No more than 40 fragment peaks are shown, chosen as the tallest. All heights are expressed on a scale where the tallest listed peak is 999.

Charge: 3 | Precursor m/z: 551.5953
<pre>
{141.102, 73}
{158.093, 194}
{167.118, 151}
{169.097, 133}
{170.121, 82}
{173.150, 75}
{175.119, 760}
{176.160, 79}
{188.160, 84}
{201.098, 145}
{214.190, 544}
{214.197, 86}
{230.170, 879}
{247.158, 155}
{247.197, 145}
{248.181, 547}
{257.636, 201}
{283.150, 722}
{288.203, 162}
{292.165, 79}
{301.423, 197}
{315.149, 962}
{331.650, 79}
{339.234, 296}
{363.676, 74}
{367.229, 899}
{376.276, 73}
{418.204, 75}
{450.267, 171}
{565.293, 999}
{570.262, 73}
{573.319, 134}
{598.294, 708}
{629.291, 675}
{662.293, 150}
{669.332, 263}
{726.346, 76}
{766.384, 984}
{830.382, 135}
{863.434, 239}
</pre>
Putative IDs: {"[+229.1629]-HM[+15.9949]DPPPAPM[+15.9949]QDR": 0.99}
Molecular formula: C66[13C]4H110N19[15N]O22S2 | Monoisotopic mass: 1651.7650 Da | Error: -0.5 ppm | Backbone bonds with an ion: 8 of 11 | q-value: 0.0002 | Protein: Microtubule-associated protein 1B (Map1b, P14873) | Taxon: Mus musculus | Measured neutral mass: 1651.764 Da
Fragment assignments: 175.119 is y1 +R, 418.204 is y3 +QD, 662.293 is y5 +PM[+15.9949], 331.650 is y5^2, 830.382 is y7 +PA, 570.262 is y10^2 +DPP, 367.229 is b1 +[+229.1629]-H, 257.636 is b2^2 +M[+15.9949], 629.291 is b3 +D, 315.149 is b3^2, 726.346 is b4 +P, 363.676 is b4^2, 158.093 is y1-17, 598.294 is y5-64, 669.332 is y6-64, 766.384 is y7-64, 863.434 is y8-64, 450.267 is b2-64, 565.293 is b3-64, 339.234 is a1, 292.165 is int PPP, 230.170 is intact tag

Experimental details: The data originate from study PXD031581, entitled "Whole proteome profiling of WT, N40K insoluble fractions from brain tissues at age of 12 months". Sample from Mus musculus. Conditions of this sample: run type: fraction series; material: hippocampus; time: 12 months of age; extract: RIPA-insoluble fraction (8 M urea, 2% SDS); tmt mix: wild type and N40K transgenic; fraction: 28. Proteolysis: trypsin. Tandem mass spectra were obtained on Q Exactive HF by means of HCD fragmentation.